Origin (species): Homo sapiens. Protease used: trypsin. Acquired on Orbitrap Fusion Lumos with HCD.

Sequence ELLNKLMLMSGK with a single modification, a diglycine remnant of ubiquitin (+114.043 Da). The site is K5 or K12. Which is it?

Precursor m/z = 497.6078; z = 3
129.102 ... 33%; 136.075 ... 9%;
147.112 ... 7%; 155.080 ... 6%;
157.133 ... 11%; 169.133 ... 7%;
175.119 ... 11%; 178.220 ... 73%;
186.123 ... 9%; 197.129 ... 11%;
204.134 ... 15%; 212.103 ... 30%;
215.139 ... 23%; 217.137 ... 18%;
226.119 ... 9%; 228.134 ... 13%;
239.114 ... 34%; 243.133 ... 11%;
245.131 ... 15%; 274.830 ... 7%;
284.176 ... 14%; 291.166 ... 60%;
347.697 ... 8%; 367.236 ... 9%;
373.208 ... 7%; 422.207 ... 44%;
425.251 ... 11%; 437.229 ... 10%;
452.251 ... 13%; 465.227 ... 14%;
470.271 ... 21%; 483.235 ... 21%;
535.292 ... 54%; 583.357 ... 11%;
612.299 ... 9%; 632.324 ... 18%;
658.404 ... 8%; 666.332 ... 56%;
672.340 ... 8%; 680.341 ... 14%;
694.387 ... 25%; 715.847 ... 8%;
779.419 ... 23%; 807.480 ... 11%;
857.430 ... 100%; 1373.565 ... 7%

The signal assigned to y4 at 422.207, y6 at 666.332 and y7 at 779.419 is compatible with K5 and not with K12. Position of the modification: K5. Written out: ELLNK(+114.04)LMLMSGK.

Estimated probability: 0.99
Assigned peaks: 291.166 = y3, 666.332 = y6, 535.292 = y5, 422.207 = y4, 129.102 = y1-H2O, 694.387 = b5-H2O, 215.139 = a2, 779.419 = y7, 470.271 = int(LNK(+114.04)), 204.134 = y2, 452.251 = b4-H2O, 807.480 = b6-H2O, 583.357 = int(LLNK(+114.04)), 243.133 = b2, 186.123 = y2-H2O, 347.697 = b5-H2O^2, 147.112 = y1